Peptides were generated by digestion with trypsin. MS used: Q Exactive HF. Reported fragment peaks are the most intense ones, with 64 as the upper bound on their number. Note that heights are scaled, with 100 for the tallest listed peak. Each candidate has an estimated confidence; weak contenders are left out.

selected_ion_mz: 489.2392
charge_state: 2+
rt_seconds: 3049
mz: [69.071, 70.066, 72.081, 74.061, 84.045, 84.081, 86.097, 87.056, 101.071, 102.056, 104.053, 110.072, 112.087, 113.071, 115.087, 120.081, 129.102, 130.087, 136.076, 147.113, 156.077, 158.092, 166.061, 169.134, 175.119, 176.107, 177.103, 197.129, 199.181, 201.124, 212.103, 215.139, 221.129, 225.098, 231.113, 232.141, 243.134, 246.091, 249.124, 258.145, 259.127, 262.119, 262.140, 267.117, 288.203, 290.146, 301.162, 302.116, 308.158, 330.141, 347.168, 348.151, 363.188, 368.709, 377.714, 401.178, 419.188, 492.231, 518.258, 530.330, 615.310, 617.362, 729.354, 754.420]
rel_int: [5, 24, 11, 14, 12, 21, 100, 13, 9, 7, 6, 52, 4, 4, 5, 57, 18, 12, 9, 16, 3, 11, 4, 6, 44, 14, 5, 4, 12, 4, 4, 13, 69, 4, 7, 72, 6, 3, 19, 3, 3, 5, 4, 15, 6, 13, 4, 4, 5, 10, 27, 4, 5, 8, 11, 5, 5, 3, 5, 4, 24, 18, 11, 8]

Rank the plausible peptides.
{"TFNPVEDR": 0.99}

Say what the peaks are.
{"imm P": 70.07, "imm V": 72.08, "a1": 74.06, "imm E-H2O": 84.05, "imm N": 87.06, "imm E": 102.06, "imm R-NH3": 112.09, "imm F": 120.08, "y1-NH3": 158.09, "y1": 175.12, "a2": 221.13, "b2-H2O": 231.11, "b2": 249.12, "y2": 290.15, "y5^2": 308.16, "y3-H2O": 401.18, "y3": 419.19, "y4": 518.26, "y5": 615.31, "y6": 729.35}

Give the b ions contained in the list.
b2.

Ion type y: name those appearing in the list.
y1, y2, y3, y4, y5 and y6.

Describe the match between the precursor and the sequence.
Against the calculated m/z of 489.2380, the error is +2.5 ppm.

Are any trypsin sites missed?
Zero missed sites.